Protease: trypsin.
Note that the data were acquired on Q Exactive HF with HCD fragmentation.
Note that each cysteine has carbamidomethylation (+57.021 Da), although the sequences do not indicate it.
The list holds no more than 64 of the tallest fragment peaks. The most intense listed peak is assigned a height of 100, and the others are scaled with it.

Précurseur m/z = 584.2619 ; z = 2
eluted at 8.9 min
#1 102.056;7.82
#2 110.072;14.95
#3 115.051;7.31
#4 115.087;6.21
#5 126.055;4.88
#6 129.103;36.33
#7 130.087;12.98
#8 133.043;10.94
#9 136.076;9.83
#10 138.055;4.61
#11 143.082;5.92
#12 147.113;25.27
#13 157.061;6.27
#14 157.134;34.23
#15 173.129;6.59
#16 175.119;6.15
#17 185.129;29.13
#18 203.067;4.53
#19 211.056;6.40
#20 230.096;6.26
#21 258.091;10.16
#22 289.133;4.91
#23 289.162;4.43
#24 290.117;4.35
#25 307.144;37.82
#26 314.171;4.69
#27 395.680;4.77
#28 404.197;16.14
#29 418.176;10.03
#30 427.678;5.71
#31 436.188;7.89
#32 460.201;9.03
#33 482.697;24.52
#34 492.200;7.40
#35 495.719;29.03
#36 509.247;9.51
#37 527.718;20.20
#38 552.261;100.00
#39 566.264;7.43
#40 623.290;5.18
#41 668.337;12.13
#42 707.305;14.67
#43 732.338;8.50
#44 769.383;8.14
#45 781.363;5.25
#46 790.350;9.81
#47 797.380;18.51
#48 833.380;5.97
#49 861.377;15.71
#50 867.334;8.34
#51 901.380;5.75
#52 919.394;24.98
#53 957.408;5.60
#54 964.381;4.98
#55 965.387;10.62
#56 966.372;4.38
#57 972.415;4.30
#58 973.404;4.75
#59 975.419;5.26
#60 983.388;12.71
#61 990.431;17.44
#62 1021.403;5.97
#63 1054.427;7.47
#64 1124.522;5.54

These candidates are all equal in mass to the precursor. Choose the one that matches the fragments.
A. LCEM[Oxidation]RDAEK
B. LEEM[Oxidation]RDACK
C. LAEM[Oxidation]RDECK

Answer: C
b and y ions matched: 4 for A, 8 for B and 14 for C.

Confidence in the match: 99%
Annotation:
552.26	parent-CH4SO 2+
307.14	y2
129.10	y1-H2O
157.13	a2
185.13	b2
495.72	y8-CH4SO 2+
147.11	y1
919.39	y7-CH4SO
527.72	y8 2+
797.38	b7-CH4SO
990.43	y8-CH4SO
861.38	b7
707.31	y5
130.09	y1-NH3
983.39	y7
668.34	b6-CH4SO
133.04	C(cam) immonium
965.39	y7-H2O
418.18	y3-H2O
790.35	y6-CH4SO
460.20	y7-CH4SO 2+
732.34	b6
436.19	y3
102.06	E immonium
1054.43	y8
492.20	y7 2+
833.38	a7
1021.40	b8
427.68	y6 2+
957.41	b8-CH4SO
289.13	y2-H2O
395.68	y6-CH4SO 2+
314.17	b3
966.37	y7-NH3
290.12	y2-NH3